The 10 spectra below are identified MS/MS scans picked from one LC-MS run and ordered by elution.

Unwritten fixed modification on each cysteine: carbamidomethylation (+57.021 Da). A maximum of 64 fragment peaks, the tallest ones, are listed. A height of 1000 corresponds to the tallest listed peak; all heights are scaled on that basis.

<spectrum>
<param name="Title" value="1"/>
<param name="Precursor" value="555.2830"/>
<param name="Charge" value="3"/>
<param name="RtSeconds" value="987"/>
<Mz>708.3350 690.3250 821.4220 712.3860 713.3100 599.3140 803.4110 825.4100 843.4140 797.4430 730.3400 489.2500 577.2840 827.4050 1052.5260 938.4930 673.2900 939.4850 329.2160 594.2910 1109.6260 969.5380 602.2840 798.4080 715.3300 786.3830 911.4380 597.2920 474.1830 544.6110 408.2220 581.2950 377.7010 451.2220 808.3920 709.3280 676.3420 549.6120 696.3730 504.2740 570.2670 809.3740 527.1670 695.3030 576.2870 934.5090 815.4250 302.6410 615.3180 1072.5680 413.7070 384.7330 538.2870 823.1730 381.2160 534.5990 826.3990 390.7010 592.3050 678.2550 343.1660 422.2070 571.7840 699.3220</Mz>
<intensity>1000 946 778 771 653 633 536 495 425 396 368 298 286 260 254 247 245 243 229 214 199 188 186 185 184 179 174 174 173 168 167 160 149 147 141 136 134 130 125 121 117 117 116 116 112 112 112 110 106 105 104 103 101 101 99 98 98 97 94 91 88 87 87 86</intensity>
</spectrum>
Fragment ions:
329.2160,y3-H2O
413.7070,b7-NH3 2+
422.2070,b7 2+
474.1830,int. ETQD
489.2500,y4-H2O
549.6120,p-NH3 3+
576.2870,y5-H2O
594.2910,y5
597.2920,b5-H2O
615.3180,b5
690.3250,y6-H2O
708.3350,y6
713.3100,b6-NH3
730.3400,b6
803.4110,y7-H2O
815.4250,a7
821.4220,y7
825.4100,b7-H2O
826.3990,b7-NH3
843.4140,b7
934.5090,y8
938.4930,b8-H2O
939.4850,b8-NH3
1052.5260,b9-H2O
Sequences that fit:
1. QKETQDLLNSCTVK: 0.90
Residues the ladder does not order: Q1-Q5, S10-K14

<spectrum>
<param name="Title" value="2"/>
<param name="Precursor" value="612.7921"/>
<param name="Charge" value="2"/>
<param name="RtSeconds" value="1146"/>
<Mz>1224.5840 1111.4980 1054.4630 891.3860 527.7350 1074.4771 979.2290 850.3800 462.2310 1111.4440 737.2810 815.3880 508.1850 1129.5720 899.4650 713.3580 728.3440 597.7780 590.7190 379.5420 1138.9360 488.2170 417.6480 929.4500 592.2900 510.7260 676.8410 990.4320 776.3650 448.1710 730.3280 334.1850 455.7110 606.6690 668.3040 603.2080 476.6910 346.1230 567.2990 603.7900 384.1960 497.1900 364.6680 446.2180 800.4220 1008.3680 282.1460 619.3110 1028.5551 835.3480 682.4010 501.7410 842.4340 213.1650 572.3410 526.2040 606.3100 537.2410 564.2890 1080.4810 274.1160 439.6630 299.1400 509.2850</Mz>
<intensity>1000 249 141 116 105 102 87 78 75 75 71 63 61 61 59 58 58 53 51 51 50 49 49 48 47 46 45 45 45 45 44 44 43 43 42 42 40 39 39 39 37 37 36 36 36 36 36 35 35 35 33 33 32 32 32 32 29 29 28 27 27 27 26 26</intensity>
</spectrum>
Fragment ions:
364.6680,y6 2+
462.2310,y4
527.7350,y8 2+
603.7900,p-H2O 2+
728.3440,y6
850.3800,b7
891.3860,y7
1054.4630,y8
1111.4980,y9
Sequences that fit:
1. LGYYHESPMK: 0.99
Residues the ladder does not order: H5-E6, P8-K10

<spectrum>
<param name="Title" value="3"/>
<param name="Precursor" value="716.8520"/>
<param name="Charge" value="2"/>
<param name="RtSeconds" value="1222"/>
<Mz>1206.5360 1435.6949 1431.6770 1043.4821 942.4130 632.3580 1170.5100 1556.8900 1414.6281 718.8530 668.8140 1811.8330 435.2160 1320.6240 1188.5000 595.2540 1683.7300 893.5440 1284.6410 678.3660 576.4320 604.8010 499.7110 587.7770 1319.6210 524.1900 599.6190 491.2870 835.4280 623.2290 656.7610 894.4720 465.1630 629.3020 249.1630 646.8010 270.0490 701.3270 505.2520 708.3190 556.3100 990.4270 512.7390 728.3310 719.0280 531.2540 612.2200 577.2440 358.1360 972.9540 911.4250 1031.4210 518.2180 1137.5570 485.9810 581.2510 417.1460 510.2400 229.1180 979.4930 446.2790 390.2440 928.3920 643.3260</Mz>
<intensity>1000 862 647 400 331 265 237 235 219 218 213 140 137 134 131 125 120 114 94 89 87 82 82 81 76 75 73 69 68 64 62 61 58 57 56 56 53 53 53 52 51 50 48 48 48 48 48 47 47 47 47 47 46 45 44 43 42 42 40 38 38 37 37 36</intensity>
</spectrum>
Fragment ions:
390.2440,b3
435.2160,y4
491.2870,b4
581.2510,y5-NH3
595.2540,y10-NH3 2+
835.4280,b7
942.4130,y8
1043.4821,y9
1188.5000,y10-H2O
1206.5360,y10
1319.6210,y11
Sequences that fit:
1. IIYTTNEYSSNK: 0.99
Residues the ladder does not order: T5-E7, S9-K12

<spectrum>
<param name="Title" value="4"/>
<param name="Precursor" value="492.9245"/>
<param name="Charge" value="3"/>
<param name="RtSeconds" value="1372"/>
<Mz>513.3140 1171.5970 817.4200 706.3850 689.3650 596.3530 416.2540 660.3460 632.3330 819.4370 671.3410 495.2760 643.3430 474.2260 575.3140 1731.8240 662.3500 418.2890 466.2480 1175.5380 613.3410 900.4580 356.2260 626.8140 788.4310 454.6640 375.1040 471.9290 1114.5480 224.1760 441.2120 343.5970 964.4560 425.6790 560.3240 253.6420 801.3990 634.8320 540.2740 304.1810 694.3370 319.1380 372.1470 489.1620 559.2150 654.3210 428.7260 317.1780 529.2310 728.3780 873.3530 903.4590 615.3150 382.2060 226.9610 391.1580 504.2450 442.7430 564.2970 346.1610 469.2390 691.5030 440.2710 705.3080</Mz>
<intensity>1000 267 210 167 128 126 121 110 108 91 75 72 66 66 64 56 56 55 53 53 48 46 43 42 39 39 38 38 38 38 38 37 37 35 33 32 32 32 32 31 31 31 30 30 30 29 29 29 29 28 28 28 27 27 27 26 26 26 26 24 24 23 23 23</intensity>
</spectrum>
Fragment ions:
224.1760,b2-H2O
372.1470,int. EGGQ
391.1580,int. GFEG
416.2540,y3
474.2260,b9-NH3 2+
513.3140,y4
575.3140,b5
596.3530,y5-CH4SO
615.3150,b6-NH3
632.3330,b6
660.3460,y5
671.3410,b7-H2O
689.3650,b7
817.4200,b8
900.4580,b9-CH4SO
964.4560,b9
Sequences that fit:
1. KIGFEGGQM(+15.99)PLQR: 0.99
Residues the ladder does not order: K1-E5, L11-R13

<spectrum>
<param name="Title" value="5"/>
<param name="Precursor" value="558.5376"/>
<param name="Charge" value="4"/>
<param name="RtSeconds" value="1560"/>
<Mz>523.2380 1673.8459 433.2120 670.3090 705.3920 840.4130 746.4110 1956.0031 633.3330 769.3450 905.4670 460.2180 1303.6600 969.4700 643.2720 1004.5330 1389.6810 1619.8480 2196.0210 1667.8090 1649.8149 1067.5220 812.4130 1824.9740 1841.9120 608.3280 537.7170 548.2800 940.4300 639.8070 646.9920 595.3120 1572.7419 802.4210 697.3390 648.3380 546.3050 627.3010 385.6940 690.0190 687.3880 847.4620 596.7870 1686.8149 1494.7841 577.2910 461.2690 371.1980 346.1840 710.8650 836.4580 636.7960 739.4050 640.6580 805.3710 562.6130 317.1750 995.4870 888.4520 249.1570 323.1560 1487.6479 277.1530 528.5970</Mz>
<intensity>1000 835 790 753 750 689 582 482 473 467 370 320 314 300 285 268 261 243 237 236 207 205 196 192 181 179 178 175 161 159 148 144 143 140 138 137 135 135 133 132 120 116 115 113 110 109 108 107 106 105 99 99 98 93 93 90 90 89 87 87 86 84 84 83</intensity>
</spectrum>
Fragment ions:
249.1570,a2
277.1530,b2
317.1750,y6 2+
346.1840,y3
433.2120,y4
546.3050,y5
562.6130,b14 3+
595.3120,y15 3+
627.3010,b10-H2O 2+
633.3330,y6
648.3380,b17 3+
690.0190,y18 3+
746.4110,y7
802.4210,y14-NH3 2+
847.4620,y8
969.4700,y17-NH3 2+
1667.8090,b14-H2O
Sequences that fit:
1. YLNGYEEHKHLTLSISGNR: 0.99
Residues the ladder does not order: N3-G4, Y5-L11, N18-R19
Probably mixed in: NRDHFVAEPFSQVK (3+), giving y4 461.2690, b4 523.2380, b5 670.3090, y6 705.3920, b7 840.4130, y8 905.4670

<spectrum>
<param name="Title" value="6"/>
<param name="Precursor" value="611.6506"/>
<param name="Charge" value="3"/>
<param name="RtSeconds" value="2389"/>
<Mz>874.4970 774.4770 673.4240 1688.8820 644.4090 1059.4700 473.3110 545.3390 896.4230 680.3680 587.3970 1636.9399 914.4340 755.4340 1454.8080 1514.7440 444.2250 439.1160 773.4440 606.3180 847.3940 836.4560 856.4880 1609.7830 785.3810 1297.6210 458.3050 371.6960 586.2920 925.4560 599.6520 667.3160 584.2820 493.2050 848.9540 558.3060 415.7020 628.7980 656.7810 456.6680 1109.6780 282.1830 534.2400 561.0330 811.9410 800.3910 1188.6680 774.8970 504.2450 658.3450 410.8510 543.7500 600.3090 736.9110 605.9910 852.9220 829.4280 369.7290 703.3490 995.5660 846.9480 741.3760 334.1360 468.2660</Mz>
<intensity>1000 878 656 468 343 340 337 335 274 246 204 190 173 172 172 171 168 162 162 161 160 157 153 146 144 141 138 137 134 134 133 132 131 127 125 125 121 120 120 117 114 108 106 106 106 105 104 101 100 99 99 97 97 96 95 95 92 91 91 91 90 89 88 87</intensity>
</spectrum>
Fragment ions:
473.3110,y4
673.4240,y6
680.3680,y12 2+
736.9110,y13 2+
774.4770,y7
896.4230,b9
1059.4700,b10
1454.8080,y13-H2O
1688.8820,y15
Sequences that fit:
1. SGSELHIDGYTSIVNLK: 0.90
Residues the ladder does not order: S1-G2, S3-E4, H6-G9, S12-I13, V14-K17
Probably mixed in: TLQTTTNSITEVSVLAR (3+), giving y5 545.3390, y6 644.4090, y8 874.4970, y11 1188.6680

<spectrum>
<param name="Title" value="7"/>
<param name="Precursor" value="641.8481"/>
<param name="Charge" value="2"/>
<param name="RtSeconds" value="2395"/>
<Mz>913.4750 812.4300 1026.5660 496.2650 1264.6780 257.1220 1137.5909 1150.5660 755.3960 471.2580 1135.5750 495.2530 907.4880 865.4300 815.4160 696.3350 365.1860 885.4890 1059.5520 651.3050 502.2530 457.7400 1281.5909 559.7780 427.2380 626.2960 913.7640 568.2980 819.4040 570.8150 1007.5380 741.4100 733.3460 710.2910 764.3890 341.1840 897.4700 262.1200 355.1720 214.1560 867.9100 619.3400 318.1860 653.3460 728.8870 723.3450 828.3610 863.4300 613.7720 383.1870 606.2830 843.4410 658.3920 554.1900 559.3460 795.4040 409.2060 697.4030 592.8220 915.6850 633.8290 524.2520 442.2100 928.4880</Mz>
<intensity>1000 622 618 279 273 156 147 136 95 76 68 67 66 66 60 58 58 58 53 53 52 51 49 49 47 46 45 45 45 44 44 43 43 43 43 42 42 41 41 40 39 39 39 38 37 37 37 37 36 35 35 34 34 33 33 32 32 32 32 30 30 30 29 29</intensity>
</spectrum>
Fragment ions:
257.1220,b3
262.1200,int. FN
471.2580,b5
495.2530,y4
755.3960,y6
795.4040,y7-NH3
812.4300,y7
913.4750,y8
1026.5660,y9
1137.5909,y10-NH3
Sequences that fit:
1. GAQITGLFNYAK: 0.90
Residues the ladder does not order: G1-Q3, L7-F8, N9-K12

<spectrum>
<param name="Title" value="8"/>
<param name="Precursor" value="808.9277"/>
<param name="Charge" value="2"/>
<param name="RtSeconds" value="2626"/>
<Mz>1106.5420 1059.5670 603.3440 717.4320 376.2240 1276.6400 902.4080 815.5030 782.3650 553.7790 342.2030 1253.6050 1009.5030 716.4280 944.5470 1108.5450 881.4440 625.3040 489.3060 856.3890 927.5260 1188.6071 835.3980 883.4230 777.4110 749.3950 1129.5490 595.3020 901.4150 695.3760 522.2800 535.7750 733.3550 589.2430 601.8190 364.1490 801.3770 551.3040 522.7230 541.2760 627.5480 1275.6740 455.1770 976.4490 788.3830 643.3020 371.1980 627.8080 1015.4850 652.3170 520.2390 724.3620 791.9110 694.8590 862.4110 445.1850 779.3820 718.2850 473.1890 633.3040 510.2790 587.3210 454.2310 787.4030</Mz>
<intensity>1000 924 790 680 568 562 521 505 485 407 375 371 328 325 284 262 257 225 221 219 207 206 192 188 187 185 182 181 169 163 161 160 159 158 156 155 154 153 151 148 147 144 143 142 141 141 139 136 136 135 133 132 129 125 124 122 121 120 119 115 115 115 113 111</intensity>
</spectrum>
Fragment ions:
342.2030,b3
376.2240,y3
473.1890,int. EDEV
489.3060,y4
603.3440,y5
694.8590,y12 2+
716.4280,y6
815.5030,y7
901.4150,b8
927.5260,y8-NH3
944.5470,y8
1059.5670,y9
1188.6071,y10
Sequences that fit:
1. DILSEDEVLNITQK: 0.99
Residues the ladder does not order: D1-I2, T12-K14

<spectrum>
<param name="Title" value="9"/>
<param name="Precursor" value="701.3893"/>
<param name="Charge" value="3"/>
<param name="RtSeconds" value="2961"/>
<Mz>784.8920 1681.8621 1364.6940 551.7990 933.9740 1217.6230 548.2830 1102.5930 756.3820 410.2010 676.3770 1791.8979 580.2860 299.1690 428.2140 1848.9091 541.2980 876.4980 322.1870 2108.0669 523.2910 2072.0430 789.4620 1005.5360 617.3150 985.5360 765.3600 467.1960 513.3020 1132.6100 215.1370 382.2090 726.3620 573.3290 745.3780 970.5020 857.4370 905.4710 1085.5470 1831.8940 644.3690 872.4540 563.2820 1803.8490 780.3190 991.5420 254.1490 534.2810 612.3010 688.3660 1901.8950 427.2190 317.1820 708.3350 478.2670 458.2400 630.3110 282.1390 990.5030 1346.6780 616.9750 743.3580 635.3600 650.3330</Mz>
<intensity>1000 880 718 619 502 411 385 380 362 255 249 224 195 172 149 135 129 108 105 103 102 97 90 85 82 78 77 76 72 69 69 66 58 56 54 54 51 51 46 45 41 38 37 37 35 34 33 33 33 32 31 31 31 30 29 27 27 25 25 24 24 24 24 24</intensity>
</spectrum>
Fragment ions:
428.2140,y8-NH3 2+
573.3290,y5
612.3010,b6-H2O
630.3110,b6
644.3690,y6
857.4370,b8
872.4540,y8
970.5020,b9
985.5360,y9
1132.6100,y10
Sequences that fit:
1. NITDVSNLIFINNAGQQIK: 0.90
Residues the ladder does not order: N1-S6, N7-L8, G15-K19

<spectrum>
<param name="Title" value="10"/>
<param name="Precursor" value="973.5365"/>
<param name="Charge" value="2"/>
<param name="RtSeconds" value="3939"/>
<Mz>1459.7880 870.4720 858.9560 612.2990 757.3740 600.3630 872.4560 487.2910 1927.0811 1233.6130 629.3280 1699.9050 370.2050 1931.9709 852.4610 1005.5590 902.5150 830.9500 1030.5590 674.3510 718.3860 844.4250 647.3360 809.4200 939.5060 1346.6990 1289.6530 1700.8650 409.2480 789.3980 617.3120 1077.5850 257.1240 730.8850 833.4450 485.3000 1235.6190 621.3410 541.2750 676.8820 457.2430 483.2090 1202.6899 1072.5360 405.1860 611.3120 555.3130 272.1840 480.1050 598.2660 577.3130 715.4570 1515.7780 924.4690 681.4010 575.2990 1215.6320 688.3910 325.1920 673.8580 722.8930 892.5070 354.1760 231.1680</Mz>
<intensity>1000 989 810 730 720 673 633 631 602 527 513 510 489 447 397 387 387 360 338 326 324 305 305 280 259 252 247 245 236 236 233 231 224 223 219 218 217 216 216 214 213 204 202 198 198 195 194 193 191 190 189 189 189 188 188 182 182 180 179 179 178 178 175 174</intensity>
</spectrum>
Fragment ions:
231.1680,y2
257.1240,int. QAG
457.2430,int. NTIQ
487.2910,y5
600.3630,y6
611.3120,b7-H2O
612.2990,b7-NH3
629.3280,b7
757.3740,b8
852.4610,b9-H2O
870.4720,b9
924.4690,b10-NH3
1005.5590,y9
1233.6130,b12
1346.6990,b13
1459.7880,b14
Sequences that fit:
1. GAATNTIQIAEYLIQAGLV: 0.90
Residues the ladder does not order: G1-I7, E11-Y12, Q15-G17, L18-V19

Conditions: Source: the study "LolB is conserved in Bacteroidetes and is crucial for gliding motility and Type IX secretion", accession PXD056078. Sample source (organism): Flavobacterium johnsoniae. Membranes pelleted by ultracentrifugation, inner membrane solubilized with N-lauroylsarcosine; FASP trypsin digestion; nanoElute2 60 min gradient, C18 25 cm column; timsTOF Pro PASEF; PEAKS label-free quantification. The sample was digested using trypsin. Instrument of acquisition: timsTOF Pro.